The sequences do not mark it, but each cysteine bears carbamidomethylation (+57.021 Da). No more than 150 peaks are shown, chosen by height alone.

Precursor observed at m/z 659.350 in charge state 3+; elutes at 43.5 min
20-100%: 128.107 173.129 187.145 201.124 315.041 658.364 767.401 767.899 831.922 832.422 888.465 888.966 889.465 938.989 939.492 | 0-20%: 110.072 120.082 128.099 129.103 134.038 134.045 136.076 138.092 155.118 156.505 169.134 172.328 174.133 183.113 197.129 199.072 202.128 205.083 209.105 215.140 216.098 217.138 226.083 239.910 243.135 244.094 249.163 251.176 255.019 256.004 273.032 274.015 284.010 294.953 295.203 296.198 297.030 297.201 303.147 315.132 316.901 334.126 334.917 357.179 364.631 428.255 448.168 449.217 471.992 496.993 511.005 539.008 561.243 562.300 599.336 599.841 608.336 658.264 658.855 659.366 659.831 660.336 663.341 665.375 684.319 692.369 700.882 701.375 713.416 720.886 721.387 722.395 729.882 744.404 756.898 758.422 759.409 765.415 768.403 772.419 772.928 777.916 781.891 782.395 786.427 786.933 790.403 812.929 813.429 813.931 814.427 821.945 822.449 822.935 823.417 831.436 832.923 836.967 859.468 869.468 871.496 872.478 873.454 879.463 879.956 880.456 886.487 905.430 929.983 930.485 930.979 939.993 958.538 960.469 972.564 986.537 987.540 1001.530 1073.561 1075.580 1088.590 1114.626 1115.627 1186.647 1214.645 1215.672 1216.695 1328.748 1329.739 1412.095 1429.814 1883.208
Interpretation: VTLEYRPVIDKTLNEAD (very high)
Mods: none
Elemental formula: C87H142N22O30
Intensity explained: 62%
Protein match: Succinate dehydrogenase [ubiquinone] flavoprotein subunit, mitochondrial (SDHA, P31040)
Residues: 637-653
Observed mass: 1975.028 Da
Annotation: 134.045 -> y1, 205.083 -> y2, 334.126 -> y3, 448.168 -> y4, 790.403 -> y7, 905.430 -> y8, 767.401 -> y13^2+, 831.922 -> y14^2+, 888.465 -> y15^2+, 938.989 -> y16^2+, 201.124 -> b2, 859.468 -> b7, 958.538 -> b8, 1186.647 -> b10, 886.487 -> b15^2+, 823.417 -> y14-17^2+, 879.463 -> y15-18^2+, 879.956 -> y15-17^2+, 929.983 -> y16-18^2+, 930.485 -> y16-17^2+, 183.113 -> b2-18, 296.198 -> b3-18, 744.404 -> b6-18, 173.129 -> a2, 169.134 -> int. PV-28, 187.145 -> int. TL-28, 197.129 -> int. PV, 215.140 -> int. TL, 216.098 -> int. NE-28, 226.083 -> int. NE-18, 243.135 -> int. LE, 244.094 -> int. NE, 315.132 -> int. NEA, 357.179 -> int. LNE, 449.217 -> int. EYR, 562.300 -> int. LEYR, 136.076 -> Y immonium, 174.133 -> a2 13C, 202.128 -> b2 13C, 297.201 -> b3-18 13C, 767.899 -> y13^2+ 13C, 768.403 -> y13^2+ 13C2, 832.422 -> y14^2+ 13C, 832.923 -> y14^2+ 13C2, 880.456 -> y15-17^2+ 13C, 888.966 -> y15^2+ 13C, 889.465 -> y15^2+ 13C2, 930.979 -> y16-17^2+ 13C, 939.492 -> y16^2+ 13C, 939.993 -> y16^2+ 13C2

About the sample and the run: This one is from Homo sapiens. Peptide fragmentation: HCD.